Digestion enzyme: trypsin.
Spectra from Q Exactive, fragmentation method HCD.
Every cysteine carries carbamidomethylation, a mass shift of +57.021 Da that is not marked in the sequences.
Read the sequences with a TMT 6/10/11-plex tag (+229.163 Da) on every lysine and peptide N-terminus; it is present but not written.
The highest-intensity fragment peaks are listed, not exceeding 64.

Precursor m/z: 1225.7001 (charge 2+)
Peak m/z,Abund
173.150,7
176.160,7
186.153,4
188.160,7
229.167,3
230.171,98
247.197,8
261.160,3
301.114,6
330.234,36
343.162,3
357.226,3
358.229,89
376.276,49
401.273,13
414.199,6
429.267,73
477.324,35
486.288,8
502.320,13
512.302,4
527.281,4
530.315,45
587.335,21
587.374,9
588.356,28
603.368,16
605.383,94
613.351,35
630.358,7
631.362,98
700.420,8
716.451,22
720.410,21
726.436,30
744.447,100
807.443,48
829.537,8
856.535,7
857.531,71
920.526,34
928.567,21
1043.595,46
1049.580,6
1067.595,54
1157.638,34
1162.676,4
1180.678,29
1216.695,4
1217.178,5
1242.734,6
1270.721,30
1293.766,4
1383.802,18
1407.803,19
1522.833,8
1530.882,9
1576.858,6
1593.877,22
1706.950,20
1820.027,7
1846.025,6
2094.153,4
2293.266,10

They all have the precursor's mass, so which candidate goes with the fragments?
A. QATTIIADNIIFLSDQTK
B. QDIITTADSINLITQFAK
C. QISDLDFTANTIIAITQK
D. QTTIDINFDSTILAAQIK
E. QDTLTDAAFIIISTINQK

A.

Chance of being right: 99%
Fragment annotation: {"230.17": "whole tag", "261.16": "internal IF", "301.11": "internal ADN", "330.23": "a1", "343.16": "internal DNI", "358.23": "b1", "376.28": "y1", "401.27": "a2", "414.20": "internal IADN", "429.27": "b2", "477.32": "y2", "502.32": "a3", "512.30": "b3-H2O", "530.32": "b3", "587.37": "y3-H2O", "588.36": "y3-NH3", "603.37": "a4", "605.38": "y3", "613.35": "b4-H2O", "631.36": "b4", "716.45": "a5", "720.41": "y4", "726.44": "b5-H2O", "744.45": "b5", "807.44": "y5", "829.54": "a6", "857.53": "b6", "920.53": "y6", "928.57": "b7", "1043.60": "b8", "1049.58": "y7-H2O", "1067.60": "y7", "1157.64": "b9", "1162.68": "y8-H2O", "1180.68": "y8", "1216.70": "precursor-H2O++", "1217.18": "precursor-NH3++", "1242.73": "a10", "1270.72": "b10", "1293.77": "y9", "1383.80": "b11", "1407.80": "y10", "1522.83": "y11", "1530.88": "b12", "1576.86": "y12-NH3", "1593.88": "y12", "1706.95": "y13", "1820.03": "y14", "1846.03": "b15"}